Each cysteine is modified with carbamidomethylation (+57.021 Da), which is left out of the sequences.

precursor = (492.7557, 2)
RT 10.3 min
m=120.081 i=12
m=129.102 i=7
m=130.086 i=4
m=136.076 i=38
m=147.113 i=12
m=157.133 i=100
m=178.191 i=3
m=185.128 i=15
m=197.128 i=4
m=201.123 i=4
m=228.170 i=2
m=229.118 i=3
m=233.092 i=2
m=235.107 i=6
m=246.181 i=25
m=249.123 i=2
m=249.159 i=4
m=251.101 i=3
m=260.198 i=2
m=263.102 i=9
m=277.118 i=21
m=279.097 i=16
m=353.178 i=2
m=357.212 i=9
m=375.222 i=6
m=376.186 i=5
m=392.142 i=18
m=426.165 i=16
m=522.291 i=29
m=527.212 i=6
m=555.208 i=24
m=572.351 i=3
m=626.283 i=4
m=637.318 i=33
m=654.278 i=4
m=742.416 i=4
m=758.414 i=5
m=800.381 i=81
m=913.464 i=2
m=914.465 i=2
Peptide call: ALYDFEVK
Conf.: 99%
Next best: none close
Formula: C47H69N9O14 | Theoretical neutral mass: 983.4964 Da | Error: +0.5 ppm | Explained intensity: 92% | Bonds covered: 7 of 7 | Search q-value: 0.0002 | Measured neutral mass: 983.497 Da | Order not shown by the fragments: none
Fragment assignments: 120.081: immonium F, 129.102: y1-18, 130.086: y1-17, 136.076: immonium Y, 147.113: y1, 157.133: a2, 185.128: b2, 201.123: int(EV-28), 228.170: y2-18, 229.118: int(EV), 235.107: int(DF-28), 246.181: y2, 249.123: int(FE-28), 251.101: int(YD-28), 263.102: int(DF), 277.118: int(FE), 279.097: int(YD), 357.212: y3-18, 375.222: y3, 376.186: int(FEV), 392.142: int(DFE), 426.165: int(YDF), 522.291: y4, 555.208: int(YDFE), 637.318: y5, 800.381: y6, 913.464: y7

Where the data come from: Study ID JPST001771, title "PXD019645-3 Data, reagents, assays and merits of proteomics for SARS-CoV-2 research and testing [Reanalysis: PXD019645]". The sample: material: cells. The peptides result from digestion with trypsin. Source instrument: Orbitrap Fusion Lumos.